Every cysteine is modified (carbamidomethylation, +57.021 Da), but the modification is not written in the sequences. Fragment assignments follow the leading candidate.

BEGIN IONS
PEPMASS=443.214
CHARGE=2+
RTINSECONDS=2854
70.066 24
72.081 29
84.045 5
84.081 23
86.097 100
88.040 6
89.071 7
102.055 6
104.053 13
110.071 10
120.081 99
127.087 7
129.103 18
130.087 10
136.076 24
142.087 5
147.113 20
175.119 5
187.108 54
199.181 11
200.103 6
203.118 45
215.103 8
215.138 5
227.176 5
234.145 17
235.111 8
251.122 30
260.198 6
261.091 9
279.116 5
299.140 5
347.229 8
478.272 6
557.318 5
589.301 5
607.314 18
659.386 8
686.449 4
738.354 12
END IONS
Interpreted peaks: y(1) +K (147.113) | y(2) +S (234.145) | y(3) +L (347.229) | y(4) +M (478.272) | y(5) +E (607.314) | y(6) +M (738.354) | b(2) +FM (279.116) | y(1)-H2O (129.103) | y(1)-NH3 (130.087) | y(5)-H2O (589.301) | a(2) (251.122) | int. ME (261.091) | Imm-E-H2O (84.045) | Imm-K-NH3 (84.081) | Imm-L/I (86.097) | Imm-E (102.055) | Imm-M (104.053) | Imm-F (120.081)
Peptide call: FMEMLSK - 0.99
Formula: C39H64N8O11S2
Calculated mass: 884.4136 Da
Share of listed intensity explained: 59%
Cleavages seen: 6 of 6
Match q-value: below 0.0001
From protein: AP-1 complex subunit beta-1 (Ap1b1, O35643)
Protein positions: 266-272
Precursor neutral mass: 884.413 Da

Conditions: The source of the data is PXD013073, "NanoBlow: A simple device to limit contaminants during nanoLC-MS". The material is from Mus musculus. The sample: material: brain tryptic digest; dose: 100 ng peptide injected. The proteins were cleaved with trypsin. Spectra were recorded on Q Exactive using HCD fragmentation.